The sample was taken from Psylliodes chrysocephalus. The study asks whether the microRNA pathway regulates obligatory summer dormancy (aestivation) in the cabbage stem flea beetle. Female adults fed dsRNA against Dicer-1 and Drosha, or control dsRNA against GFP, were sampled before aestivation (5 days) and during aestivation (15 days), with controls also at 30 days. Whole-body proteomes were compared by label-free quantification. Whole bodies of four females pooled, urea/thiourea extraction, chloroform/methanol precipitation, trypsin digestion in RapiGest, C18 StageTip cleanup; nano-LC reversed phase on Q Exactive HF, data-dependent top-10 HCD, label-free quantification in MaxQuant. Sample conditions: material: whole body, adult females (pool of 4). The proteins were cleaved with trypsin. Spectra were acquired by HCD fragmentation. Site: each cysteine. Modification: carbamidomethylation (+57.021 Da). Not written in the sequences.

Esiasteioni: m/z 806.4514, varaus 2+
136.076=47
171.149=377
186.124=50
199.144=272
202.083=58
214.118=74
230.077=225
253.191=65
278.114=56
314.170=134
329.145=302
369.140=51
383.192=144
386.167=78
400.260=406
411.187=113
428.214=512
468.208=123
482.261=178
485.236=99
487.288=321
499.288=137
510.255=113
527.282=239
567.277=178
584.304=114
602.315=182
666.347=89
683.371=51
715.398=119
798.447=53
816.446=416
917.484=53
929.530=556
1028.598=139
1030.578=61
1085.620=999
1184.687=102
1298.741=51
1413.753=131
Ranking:
#1 VVDNVGVITIDSPGVK (prob. 0.99)
Modified residues: none | Chemical formula: C71H122N18O24 | Theoretical neutral mass: 1610.8879 Da | Error: +0.2 ppm | Share of listed intensity explained: 82% | Backbone bonds with an ion: 10 of 15 | Species: Psylliodes chrysocephalus | Measured neutral mass: 1610.888 Da | Order not shown by the fragments: S12-K16
Peak labels: 1085.620 -> y11 | 929.530 -> y9 | 428.214 -> b4 | 816.446 -> y8 | 171.149 -> a2 | 487.288 -> y5 | 329.145 -> int(VDN) | 199.144 -> b2 | 527.282 -> b5 | 230.077 -> int(DN) | 602.315 -> y6 | 567.277 -> b6-17 | 1028.598 -> y10 | 499.288 -> a5 | 314.170 -> b3 | 1413.753 -> y14 | 715.398 -> y7 | 584.304 -> b6 | 510.255 -> b5-17 | 411.187 -> b4-17 | 1184.687 -> y12 | 666.347 -> b7-17 | 386.167 -> int(DNVG) | 214.118 -> int(NV) | 202.083 -> int(DN-28) | 683.371 -> b7 | 1298.741 -> y13 | 186.124 -> int(NV-28)